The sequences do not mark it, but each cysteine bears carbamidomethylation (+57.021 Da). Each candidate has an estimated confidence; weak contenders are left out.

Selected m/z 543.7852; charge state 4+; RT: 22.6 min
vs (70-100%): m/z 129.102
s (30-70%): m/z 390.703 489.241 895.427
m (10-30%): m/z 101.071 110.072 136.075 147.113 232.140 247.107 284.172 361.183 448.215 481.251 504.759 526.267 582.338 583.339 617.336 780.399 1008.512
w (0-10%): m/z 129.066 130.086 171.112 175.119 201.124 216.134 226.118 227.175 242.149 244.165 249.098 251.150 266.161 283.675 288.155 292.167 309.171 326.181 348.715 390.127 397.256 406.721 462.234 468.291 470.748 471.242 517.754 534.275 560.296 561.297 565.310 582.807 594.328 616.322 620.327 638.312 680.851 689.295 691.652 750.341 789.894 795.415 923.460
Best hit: SKQHLGGSQQLLN[+0.9840]YKQEGR
How sure: 0.99
Monoisotopic mass: 2171.1083 Da; Explained intensity: 59%; Protein's organism: Homo sapiens; Observed mass: 2171.112 Da; Order not shown by the fragments: S1-K2, Q3-H4, G7-S8
Ion assignments:
101.071  immonium Q
110.072  immonium H
136.075  immonium Y
171.112  internal-LG
175.119  y1
216.134  b2
227.175  internal-LL
232.140  y2
242.149  internal-QL
251.150  internal-HL
292.167  internal-YK
309.171  y5 2+
326.181  b6 2+
361.183  y3
390.703  y6 2+
448.215  y7 2+
462.234  b9 2+
481.251  b4
489.241  y4
504.759  y8 2+
517.754  b10-NH3 2+
526.267  b10 2+
561.297  y9 2+
582.807  b11 2+
594.328  b5
616.322  y10-H2O 2+
617.336  y5
680.851  y11-NH3 2+
780.399  y6
789.894  y14 2+
795.415  b8
895.427  y7
923.460  b9
1008.512  y8

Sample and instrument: Species sampled: Homo sapiens. The sample: material: ejaculated spermatozoa. Digestion enzyme: trypsin. The peptide ions were fragmented by HCD.